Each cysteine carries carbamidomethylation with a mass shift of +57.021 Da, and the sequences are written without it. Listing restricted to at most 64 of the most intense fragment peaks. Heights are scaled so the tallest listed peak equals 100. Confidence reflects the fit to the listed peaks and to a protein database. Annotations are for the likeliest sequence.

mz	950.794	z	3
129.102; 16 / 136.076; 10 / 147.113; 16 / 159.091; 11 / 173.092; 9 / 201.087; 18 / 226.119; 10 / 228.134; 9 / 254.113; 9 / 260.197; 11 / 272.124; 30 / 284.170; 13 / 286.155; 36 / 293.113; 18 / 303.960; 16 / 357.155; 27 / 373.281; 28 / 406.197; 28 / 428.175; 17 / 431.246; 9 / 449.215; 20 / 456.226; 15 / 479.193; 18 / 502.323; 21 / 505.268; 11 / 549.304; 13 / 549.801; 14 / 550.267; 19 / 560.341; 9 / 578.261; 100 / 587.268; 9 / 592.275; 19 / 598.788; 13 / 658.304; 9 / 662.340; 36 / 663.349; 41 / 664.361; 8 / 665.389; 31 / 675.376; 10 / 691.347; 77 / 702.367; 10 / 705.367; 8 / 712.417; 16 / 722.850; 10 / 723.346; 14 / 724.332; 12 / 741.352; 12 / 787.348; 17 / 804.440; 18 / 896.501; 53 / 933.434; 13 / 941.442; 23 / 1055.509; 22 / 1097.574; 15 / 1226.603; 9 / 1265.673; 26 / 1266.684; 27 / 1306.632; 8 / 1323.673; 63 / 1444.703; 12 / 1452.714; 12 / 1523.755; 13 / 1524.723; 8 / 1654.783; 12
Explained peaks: y(1) at 147.113 | y(2) at 284.170 | y(3) at 431.246 | y(6) at 712.417 | y(8) at 896.501 | y(11) at 1226.603 | y(12) at 1323.673 | y(12) 2+ at 662.340 | y(13) at 1452.714 | y(14) at 1523.755 | y(15) at 1654.783 | y(19) 2+ at 1055.509 | b(2) at 201.087 | b(3) at 272.124 | b(7) at 741.352 | y(1)-H2O at 129.102 | y(12)-NH3 at 1306.632 | b(3)-H2O at 254.113 | b(7)-H2O at 723.346 | b(7)-NH3 at 724.332 | a(2) at 173.092 | NNQ internal at 357.155 | EPSN internal at 428.175 | PMQV internal at 456.226 | PMQVM internal at 587.268 | PMQVMA internal at 658.304
Sequence: EAALNNQPMQVMAEPSNEPSPALFHK 0.99
Calculated monoisotopic mass: 2849.3476 Da
Explained intensity: 38%
Bonds covered: 13 of 25
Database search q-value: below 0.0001
Stretches of unproven order: E1-A2, L4-Q7, P8-V11, S16-E18, P19-S20, P21-L23

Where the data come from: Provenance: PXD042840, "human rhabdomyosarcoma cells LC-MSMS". This one is from Homo sapiens. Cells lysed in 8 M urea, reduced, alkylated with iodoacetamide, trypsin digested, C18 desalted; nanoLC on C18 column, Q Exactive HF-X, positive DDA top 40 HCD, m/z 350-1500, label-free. Experimental condition: strain: RD cell line; EV-A71 strain H; material: cells; medium: DMEM with 2% FBS; treatment: EV-A71 infection + vehicle (PBS); dose: MOI 0.01; time: 24 h. Digestion of the proteins employed trypsin. Fragmentation technique: HCD.